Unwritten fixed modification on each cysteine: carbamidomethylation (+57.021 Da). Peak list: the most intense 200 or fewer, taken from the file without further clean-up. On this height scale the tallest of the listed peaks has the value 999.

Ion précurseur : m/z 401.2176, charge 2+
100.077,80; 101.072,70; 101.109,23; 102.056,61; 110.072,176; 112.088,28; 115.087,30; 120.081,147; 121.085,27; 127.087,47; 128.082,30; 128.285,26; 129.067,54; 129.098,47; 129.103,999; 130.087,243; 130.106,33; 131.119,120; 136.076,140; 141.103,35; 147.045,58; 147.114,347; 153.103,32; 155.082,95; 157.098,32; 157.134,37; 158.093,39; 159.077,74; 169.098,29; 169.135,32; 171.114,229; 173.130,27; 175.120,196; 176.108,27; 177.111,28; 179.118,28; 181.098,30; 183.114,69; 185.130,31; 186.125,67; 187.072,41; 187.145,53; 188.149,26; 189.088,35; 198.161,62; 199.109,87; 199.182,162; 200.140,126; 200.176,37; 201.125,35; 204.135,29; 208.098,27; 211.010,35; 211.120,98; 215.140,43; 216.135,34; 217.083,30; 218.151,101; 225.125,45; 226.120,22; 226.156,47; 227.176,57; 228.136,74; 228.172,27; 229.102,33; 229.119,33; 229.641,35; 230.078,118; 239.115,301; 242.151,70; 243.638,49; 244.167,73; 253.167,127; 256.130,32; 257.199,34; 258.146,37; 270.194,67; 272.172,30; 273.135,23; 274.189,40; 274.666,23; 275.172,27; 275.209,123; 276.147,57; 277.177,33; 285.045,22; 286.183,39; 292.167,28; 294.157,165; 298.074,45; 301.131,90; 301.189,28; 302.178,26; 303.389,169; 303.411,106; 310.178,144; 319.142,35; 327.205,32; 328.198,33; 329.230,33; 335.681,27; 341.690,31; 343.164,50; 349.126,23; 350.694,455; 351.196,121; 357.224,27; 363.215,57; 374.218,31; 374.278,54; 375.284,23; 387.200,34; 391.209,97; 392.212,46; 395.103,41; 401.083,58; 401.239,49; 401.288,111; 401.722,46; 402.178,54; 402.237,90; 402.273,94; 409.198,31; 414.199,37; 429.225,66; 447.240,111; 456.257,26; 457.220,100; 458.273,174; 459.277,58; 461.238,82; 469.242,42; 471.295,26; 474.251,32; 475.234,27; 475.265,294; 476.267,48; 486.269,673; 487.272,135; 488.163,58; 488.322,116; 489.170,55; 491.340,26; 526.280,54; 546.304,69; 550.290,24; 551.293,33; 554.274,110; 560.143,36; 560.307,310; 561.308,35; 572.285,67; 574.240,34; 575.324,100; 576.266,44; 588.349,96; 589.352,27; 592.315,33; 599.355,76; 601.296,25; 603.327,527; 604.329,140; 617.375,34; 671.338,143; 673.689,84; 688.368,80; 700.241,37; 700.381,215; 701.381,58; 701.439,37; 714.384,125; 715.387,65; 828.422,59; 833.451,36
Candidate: TPGVHYK - 0.99
Calculated mass: 800.4181 Da | Precursor error: +3.2 ppm | Share of listed intensity explained: 34% | Backbone bonds with an ion: 6 of 6 | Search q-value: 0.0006 | Organism: Drosophila melanogaster | Measured neutral mass: 800.421 Da | Order not fixed by the main ion series: none
Matched peaks: 101.109: imm. K, 110.072: imm. H, 129.103: y1-H2O, 130.087: y1-NH3, 130.106: y1-H2O 13C, 136.076: imm. Y, 147.114: y1, 171.114: a2, 181.098: b2-H2O, 199.109: b2, 228.136: a3, 256.130: b3, 292.167: y2-H2O, 294.157: int. GVH, 310.178: y2, 350.694: y6++, 351.196: y6++ 13C, 391.209: int. PGVH, 392.212: int. PGVH 13C, 429.225: y3-H2O, 447.240: y3, 457.220: int. GVHY, 474.251: b5-H2O, 546.304: y4, 554.274: int. PGVHY, 603.327: y5, 604.329: y5 13C, 700.381: y6, 701.381: y6 13C

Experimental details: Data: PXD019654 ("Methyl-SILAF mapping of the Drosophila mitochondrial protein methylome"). The sample derives from Drosophila melanogaster. Proteolytic enzyme: trypsin. Fragmented by HCD.